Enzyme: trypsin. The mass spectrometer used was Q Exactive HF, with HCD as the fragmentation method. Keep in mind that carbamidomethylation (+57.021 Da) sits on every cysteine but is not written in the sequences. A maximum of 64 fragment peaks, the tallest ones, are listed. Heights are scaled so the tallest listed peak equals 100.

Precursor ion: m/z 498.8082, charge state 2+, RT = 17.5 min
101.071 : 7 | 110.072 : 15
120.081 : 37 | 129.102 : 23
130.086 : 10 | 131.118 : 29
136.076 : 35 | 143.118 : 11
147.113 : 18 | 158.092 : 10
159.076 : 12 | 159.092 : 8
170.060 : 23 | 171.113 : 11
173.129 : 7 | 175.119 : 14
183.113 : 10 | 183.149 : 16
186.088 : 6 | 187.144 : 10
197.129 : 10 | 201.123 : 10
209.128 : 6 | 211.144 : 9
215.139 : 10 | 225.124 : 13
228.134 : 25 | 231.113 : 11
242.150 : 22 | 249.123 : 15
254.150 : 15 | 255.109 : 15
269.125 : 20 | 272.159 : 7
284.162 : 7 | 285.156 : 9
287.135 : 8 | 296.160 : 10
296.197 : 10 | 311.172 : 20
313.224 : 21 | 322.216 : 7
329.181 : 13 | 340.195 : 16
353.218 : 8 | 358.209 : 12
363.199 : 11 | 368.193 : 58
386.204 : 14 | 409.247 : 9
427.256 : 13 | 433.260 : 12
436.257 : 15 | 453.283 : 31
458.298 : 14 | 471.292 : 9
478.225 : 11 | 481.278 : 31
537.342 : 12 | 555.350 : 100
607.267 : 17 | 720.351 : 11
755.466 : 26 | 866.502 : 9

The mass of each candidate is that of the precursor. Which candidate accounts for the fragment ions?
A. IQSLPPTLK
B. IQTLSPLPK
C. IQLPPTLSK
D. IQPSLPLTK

Choose A, IQSLPPTLK. Matched b and y ion counts: 6 for A, 3 for B, 3 for C and 4 for D.

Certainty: 99%
What each peak is: imm. Q (101.071), y1-H2O (129.102), y1-NH3 (130.086), y1 (147.113), b2-NH3 (225.124), b2 (242.150), int. PPT (296.160), b3-H2O (311.172), b3 (329.181), int. LPPT (409.247), y8-H2O++ (433.260), y4 (458.298), y5-H2O (537.342), y5 (555.350), y7 (755.466), y8-NH3 (866.502)